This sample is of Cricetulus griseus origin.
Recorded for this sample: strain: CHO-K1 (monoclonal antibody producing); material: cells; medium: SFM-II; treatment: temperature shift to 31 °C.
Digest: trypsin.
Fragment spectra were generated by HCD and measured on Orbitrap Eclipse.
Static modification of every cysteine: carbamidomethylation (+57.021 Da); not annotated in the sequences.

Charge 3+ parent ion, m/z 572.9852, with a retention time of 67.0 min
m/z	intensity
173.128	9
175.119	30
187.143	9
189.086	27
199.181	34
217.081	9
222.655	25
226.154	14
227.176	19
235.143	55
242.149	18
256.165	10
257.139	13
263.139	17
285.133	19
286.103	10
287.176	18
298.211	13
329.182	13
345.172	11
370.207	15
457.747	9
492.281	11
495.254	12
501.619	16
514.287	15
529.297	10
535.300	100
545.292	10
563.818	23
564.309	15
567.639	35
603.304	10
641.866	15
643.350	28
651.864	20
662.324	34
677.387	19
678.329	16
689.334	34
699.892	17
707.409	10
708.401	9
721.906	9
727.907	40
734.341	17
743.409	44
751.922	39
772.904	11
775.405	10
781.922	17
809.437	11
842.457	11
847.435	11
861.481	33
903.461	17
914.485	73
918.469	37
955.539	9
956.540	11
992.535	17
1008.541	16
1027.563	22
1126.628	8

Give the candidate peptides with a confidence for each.
VYTAGVVLPKPVGTCR
Conf.: almost certain

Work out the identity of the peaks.
175.119 y1; 235.143 a2; 256.165 int GVV; 263.139 b2; 329.182 int TAGV; 345.172 y6^2+; 457.747 y8^2+; 514.287 y9^2+; 563.818 y10^2+; 641.866 y12^2+; 677.387 y13^2+; 689.334 y6; 727.907 y14^2+; 809.437 y15^2+; 914.485 y8; 1027.563 y9; 1126.628 y10

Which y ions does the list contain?
y1, y6, y8, y9, y10, y12, y13, y14 and y15.

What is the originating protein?
Glycylpeptide N-tetradecanoyltransferase (Nmt1, A0A8C2MNF6), residues 279 to 294 (other genes whose proteins hold it: 1).

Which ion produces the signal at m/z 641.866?
m/z 641.866 corresponds to y12^2+, i.e. the last 12 residues (GVVLPKPVGTCR), charge 2+.

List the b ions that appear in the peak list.
b2.